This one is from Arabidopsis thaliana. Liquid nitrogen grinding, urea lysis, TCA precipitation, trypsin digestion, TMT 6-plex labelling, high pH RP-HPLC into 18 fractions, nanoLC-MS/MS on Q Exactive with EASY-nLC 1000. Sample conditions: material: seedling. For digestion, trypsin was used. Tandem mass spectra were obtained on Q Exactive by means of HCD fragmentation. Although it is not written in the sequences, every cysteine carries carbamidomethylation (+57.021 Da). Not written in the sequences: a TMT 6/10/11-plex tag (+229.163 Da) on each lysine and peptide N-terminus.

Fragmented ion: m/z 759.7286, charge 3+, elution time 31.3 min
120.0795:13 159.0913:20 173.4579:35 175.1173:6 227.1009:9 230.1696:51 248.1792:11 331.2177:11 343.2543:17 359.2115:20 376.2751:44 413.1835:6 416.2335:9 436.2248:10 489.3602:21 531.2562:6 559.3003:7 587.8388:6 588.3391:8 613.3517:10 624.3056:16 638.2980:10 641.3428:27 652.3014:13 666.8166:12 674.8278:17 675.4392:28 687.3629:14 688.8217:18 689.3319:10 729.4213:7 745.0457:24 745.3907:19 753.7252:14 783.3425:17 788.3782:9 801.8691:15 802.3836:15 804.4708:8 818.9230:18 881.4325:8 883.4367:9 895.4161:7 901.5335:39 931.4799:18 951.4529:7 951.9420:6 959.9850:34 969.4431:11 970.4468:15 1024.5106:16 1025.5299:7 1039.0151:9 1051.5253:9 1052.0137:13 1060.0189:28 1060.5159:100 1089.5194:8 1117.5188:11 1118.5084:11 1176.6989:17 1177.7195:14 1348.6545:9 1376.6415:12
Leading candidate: not identified
Observed mass: 2276.164 Da